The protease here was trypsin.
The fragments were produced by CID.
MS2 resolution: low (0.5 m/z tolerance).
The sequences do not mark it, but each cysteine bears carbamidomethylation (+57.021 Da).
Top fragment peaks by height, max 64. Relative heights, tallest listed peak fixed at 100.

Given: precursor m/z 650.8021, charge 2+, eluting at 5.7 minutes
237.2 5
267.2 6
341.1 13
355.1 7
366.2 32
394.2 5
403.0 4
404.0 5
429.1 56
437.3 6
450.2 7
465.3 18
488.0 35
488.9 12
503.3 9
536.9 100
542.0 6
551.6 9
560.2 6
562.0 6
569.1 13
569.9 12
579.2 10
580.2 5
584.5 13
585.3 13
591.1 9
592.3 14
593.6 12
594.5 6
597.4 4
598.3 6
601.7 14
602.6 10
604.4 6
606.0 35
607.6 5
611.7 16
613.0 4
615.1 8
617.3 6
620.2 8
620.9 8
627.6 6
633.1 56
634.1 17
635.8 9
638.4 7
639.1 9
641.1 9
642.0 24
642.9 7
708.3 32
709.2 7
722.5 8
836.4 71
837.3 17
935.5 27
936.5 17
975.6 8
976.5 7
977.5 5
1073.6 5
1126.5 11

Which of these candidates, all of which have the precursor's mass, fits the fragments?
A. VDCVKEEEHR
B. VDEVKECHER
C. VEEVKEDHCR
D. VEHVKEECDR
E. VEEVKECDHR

D, peptide VEHVKEECDR. Matching b and y ions: 5 for A, 2 for B, 4 for C, 13 for D and 5 for E.

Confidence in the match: confident
Peak labels: y8++ at 536.9, y6 at 836.4, y5 at 708.3, b3 at 366.2, y7 at 935.5, prec-H2O++ at 642.0, b4 at 465.3, y6 13C at 837.3, y7 13C at 936.5, y9-H2O++ at 592.3, b9 at 1126.5, y4 at 579.2, b6 at 722.5, y5 13C at 709.2, y3 at 450.2, a4 at 437.3